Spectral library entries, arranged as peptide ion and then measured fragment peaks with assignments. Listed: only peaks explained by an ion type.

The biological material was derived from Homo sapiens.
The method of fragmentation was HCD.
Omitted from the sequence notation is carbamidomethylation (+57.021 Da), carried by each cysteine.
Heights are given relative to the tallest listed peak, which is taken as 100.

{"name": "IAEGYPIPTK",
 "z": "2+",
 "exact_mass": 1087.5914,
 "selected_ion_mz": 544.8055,
 "peaks": [[345.215, 100, "y3"], [157.134, 63, "a2"], [185.129, 54, "b2"], [159.077, 46, "internal EG-CO"], [187.072, 29, "internal EG"], [555.356, 28, "y5"], [147.113, 26, "y1"], [129.103, 24, "y1-H2O"], [136.077, 23, "imm. Y"], [130.087, 23, "y1-NH3"], [775.438, 10, "y7"], [258.110, 9, "internal AEG"], [248.162, 8, "y2"], [327.205, 7, "y3-H2O"], [201.088, 6, "internal AE"], [173.093, 5, "internal AE-CO"]]}
Probability: 0.99